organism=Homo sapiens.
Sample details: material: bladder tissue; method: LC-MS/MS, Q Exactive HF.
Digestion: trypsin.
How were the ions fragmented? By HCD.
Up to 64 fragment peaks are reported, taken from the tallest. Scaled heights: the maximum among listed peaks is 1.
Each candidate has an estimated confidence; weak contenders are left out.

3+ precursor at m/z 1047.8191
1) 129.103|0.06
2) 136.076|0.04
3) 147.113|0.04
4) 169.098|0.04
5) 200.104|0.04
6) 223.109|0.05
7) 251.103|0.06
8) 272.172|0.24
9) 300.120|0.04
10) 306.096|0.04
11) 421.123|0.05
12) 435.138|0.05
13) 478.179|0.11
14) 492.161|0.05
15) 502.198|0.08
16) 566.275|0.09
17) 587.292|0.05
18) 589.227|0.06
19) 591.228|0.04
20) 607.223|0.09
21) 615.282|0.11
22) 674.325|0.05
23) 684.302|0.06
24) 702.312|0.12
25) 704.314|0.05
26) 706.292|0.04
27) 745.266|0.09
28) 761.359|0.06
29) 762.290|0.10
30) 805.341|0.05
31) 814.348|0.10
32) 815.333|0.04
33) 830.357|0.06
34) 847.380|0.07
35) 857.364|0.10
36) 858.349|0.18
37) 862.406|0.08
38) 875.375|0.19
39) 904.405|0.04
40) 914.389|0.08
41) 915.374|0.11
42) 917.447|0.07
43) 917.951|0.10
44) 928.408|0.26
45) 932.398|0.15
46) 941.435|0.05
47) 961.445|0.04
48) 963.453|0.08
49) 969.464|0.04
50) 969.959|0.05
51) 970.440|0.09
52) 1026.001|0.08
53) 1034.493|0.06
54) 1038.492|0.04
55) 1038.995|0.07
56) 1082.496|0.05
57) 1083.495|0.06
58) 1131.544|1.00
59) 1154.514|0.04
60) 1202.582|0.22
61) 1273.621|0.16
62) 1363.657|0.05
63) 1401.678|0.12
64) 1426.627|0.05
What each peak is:
mz,ion
272.172,y2 +PR
587.292,y4 +WE
674.325,y5 +S
761.359,y6 +S
862.406,y7 +T
963.453,y8 +T
1034.493,y9 +A
1131.544,y10 +P
566.275,y10²⁺
1202.582,y11 +A
1273.621,y12 +A
1401.678,y13 +Q
615.282,b6
702.312,b7 +S
928.408,b9 +PE
1154.514,b11 +PE
1426.627,b14 +GSQ
684.302,b7-H2O
169.098,int(AP)
200.104,int(QA)
300.120,int(PSD)
502.198,int(PSDMA)
589.227,int(PSDMAS)
What it could be:
#1 IPSDMASPEPEGSQNSLQAAPATTSSWEPR: 0.99
Formula: C132H205N37O50S; Theoretical neutral mass: 3140.4357 Da; Bond coverage: 16 of 29; Protein's organism: Homo sapiens; Neutral mass: 3140.435 Da; Order not fixed by the main ion series: I1-A6, P8-E9, P10-E11, G12-Q14, N15-L17, W27-E28, P29-R30